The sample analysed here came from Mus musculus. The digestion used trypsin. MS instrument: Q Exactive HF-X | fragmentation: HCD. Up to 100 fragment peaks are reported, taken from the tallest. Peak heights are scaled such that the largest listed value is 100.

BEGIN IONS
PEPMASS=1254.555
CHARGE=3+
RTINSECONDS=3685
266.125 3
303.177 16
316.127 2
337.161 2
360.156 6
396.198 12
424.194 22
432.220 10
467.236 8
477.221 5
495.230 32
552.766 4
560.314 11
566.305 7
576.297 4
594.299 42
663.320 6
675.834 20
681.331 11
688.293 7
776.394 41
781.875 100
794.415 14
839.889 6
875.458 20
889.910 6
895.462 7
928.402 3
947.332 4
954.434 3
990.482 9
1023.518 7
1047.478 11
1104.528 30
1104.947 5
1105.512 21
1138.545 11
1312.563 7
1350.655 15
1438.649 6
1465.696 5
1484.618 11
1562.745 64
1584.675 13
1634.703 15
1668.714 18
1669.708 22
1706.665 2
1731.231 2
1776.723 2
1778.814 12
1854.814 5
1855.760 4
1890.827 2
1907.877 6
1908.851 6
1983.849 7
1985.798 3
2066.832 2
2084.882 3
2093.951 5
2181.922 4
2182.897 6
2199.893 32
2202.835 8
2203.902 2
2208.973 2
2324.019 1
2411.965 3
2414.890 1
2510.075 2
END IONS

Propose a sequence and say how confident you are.
ASAGHAVSITQDDGGADDWETDPDFVNDVSEKEQR 0.99

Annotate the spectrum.
266.125: int. AGH
303.177: y2
316.127: int. WE
337.161: int. AGHA
360.156: int. PDF
396.198: a5
424.194: b5
432.220: y3
467.236: a6
477.221: b6-H2O
495.230: b6
552.766: y9 2+
560.314: y4
566.305: a7
576.297: b7-H2O
594.299: b7
663.320: b8-H2O
675.834: y11 2+
681.331: b8
688.293: int. PDFVND
776.394: y6
781.875: y13 2+
794.415: b9
875.458: y7
889.910: y15 2+
895.462: b10
954.434: y16 2+
990.482: y8
1023.518: b11
1047.478: y17 2+
1104.528: y9
1138.545: b12
1312.563: y23 2+
1350.655: y11
1438.649: b16
1465.696: y12
1484.618: y26 2+
1562.745: y13
1584.675: y28 2+
1668.714: b18
1669.708: b18 iso1
1778.814: y15
1890.827: y16-NH3
1907.877: y16
1983.849: b20
2084.882: b21
2093.951: y17
2182.897: b22-NH3
2199.893: b22
2208.973: y18
2324.019: y19
2411.965: b24